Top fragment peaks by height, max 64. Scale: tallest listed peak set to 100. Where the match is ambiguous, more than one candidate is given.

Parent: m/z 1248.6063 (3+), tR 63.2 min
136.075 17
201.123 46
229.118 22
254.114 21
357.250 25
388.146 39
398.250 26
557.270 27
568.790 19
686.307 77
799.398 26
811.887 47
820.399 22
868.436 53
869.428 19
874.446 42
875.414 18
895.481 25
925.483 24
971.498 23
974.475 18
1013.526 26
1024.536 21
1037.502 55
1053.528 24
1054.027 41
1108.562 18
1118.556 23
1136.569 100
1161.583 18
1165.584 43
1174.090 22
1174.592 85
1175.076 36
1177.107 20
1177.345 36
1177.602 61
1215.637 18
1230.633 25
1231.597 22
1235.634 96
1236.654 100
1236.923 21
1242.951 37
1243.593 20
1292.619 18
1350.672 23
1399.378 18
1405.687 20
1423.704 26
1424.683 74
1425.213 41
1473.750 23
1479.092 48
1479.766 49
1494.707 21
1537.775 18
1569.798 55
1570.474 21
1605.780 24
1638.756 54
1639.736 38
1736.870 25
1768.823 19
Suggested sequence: AGLRPYTDYVVGSDQILQESEDFFTLIESHEGK [90%]
Chemical formula: C167H251N41O57 | Mass error: -0.8 ppm | Intensity explained: 43% | Cleavages seen: 15 of 32 | Species: Homo sapiens
Peak labels: 557.27 = y5, 686.31 = y6, 799.40 = y7, 1013.53 = y9, 1638.76 = y14, 398.25 = b4, 874.45 = b8, 1037.50 = b9, 1136.57 = b10, 568.79 = b10(2+), 1235.63 = b11, 1494.71 = b14, 811.89 = b15(2+), 868.44 = b16(2+), 1053.53 = b19(2+), 1161.58 = b21(2+), 1292.62 = b23(2+), 1405.69 = y12-NH3, 875.41 = y15-H2O(2+), 1118.56 = b10-H2O, 1605.78 = b15-NH3, 1242.95 = parent-NH3(3+), 388.15 = int GSDQ, 136.08 = imm. Y, 1054.03 = b19(2+)+i

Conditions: The sample was prepared from Homo sapiens. Fragmentation by HCD.